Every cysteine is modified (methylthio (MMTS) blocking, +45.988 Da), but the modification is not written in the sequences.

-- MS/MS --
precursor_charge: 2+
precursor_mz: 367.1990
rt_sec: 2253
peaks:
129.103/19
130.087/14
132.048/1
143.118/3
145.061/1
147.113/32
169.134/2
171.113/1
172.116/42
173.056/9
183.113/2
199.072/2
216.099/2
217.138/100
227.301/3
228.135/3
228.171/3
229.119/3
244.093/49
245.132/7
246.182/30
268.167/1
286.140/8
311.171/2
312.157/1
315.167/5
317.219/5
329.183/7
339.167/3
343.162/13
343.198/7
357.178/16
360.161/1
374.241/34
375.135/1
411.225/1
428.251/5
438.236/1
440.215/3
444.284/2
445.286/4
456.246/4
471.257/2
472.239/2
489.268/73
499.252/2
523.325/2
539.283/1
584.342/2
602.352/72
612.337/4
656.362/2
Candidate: MLDGAVK
How sure: firm, 99%
Runners-up: none found
Chemical formula: C31H56N8O10S
Calculated monoisotopic mass: 732.3840 Da
Precursor mass error: -0.8 ppm
Backbone bonds with an ion: 6 of 6
Measured neutral mass: 732.383 Da
What each peak is:
129.103,y1-H2O
130.087,y1-NH3
143.118,int AV-CO
145.061,int DG-CO
147.113,y1
171.113,int AV
173.056,int DG
217.138,a2
228.135,int GAV
228.171,y2-H2O
229.119,int LD
244.093,int DGA
245.132,b2
246.182,y2
286.140,int LDG
317.219,y3
343.162,int DGAV
357.178,int LDGA
360.161,b3
374.241,y4
471.257,y5-H2O
472.239,y5-NH3
489.268,y5
584.342,y6-H2O
602.352,y6

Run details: Sampled organism(s): Arabidopsis thaliana. Experimental condition: strain: Col-0; material: seedlings, 7-day-old; extract: streptavidin pull-down of biotinylated proteins, on-bead trypsin digest. The digestion used trypsin. Fragmentation was carried out by HCD, with Orbitrap Exploris 480 as the instrument.